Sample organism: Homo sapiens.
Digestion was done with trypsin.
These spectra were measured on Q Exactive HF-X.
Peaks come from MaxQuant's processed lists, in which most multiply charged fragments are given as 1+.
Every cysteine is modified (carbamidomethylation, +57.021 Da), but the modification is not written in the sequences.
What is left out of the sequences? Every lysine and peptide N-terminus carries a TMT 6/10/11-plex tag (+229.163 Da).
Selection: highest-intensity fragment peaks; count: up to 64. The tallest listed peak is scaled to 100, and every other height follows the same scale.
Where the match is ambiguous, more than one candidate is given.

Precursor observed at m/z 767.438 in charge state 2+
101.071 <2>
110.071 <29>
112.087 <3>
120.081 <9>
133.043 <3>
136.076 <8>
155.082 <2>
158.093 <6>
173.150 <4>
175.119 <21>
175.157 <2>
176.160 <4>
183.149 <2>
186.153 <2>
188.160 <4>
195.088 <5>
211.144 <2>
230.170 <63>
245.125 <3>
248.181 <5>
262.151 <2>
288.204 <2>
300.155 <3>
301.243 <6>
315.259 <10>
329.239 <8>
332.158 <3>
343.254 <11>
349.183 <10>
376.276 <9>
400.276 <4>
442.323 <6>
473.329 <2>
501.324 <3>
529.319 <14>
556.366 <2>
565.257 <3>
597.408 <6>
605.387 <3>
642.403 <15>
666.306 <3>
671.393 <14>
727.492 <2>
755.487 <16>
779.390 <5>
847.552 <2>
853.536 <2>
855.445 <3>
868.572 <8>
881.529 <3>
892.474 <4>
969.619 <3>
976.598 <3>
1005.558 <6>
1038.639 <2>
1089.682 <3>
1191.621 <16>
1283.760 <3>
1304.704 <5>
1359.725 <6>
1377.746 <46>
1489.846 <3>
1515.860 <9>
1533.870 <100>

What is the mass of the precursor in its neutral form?
The neutral mass is 1532.861 Da, from (m/z − 1.00728) × 2.

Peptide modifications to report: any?
No modifications to list.

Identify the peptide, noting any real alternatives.
LGELILTSESSR [0.99]

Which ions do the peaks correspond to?
175.119 (y1 +R); 262.151 (y2 +S); 349.183 (y3 +S); 565.257 (y5 +SE); 666.306 (y6 +T); 779.390 (y7 +L); 892.474 (y8 +I); 1005.558 (y9 +L); 1191.621 (y11 +GE); 343.254 (b1 +L); 400.276 (b2 +G); 529.319 (b3 +E); 642.403 (b4 +L); 755.487 (b5 +I); 868.572 (b6 +L); 969.619 (b7 +T); 158.093 (y1-NH3); 245.125 (y2-NH3); 332.158 (y3-NH3); 1038.639 (b8-H2O); 315.259 (a1); 501.324 (a3); 727.492 (a5); 1533.870 (prec); 300.155 (internal GEL); 112.087 (imm(R-NH3)); 230.170 (cleaved tag)

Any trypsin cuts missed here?
No.

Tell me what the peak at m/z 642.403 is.
m/z 642.403: b4, the first 4 residues (LGEL), charge 1+.

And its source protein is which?
Large ribosomal subunit protein mL62 (MRPL58, Q14197), residues 130 to 141.

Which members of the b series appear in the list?
b1, b2, b3, b4, b5, b6 and b7.